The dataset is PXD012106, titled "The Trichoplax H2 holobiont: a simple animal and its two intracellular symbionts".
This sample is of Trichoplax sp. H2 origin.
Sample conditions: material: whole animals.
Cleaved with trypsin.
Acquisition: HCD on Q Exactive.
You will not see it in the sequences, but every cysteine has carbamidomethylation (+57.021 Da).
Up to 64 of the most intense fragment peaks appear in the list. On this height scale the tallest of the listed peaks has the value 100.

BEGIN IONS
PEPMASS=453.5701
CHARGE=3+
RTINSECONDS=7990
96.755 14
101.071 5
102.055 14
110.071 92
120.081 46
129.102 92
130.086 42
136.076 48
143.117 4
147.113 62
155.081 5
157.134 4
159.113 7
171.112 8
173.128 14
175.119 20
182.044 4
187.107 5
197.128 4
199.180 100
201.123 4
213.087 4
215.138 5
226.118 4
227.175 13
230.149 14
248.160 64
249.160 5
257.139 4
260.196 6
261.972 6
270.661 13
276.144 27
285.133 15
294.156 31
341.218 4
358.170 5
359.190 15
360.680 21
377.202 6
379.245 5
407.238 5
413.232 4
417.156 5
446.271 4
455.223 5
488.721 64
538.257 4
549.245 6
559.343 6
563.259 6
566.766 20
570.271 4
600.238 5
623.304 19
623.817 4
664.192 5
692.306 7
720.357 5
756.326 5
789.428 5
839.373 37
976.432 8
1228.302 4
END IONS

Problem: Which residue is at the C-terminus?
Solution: That is lysine (K).

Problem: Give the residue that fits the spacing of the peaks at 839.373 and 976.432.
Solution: A residue mass of 137.059, that of histidine (H), matches the observed gap of 137.059.

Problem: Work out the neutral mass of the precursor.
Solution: The neutral mass is 1357.688 Da, from (m/z − 1.00728) × 3.

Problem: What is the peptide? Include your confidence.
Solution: IIGVHFEADETK - 0.99

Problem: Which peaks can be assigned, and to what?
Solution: a2 (199.180); imm(H) (110.071); y1-H2O (129.102); y8++ (488.721); y2 (248.160); y1 (147.113); imm(F) (120.081); y1-NH3 (130.086); y7 (839.373); GVH internal (294.156); y10++ (566.766); y11++ (623.304); HF internal (285.133); y3-H2O (359.190); y2-H2O (230.149); imm(E) (102.055); b2 (227.175); IG internal (171.112); y8 (976.432); y6 (692.306); y5 (563.259); y3 (377.202); IGVH internal (407.238); HF-CO internal (257.139); y9++ (538.257); IG-CO internal (143.117)

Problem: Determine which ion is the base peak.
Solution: The ion observed at m/z 199.180 is a2. It represents the first 2 residues (II), charge 1+, minus CO.

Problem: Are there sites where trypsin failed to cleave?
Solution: No, none.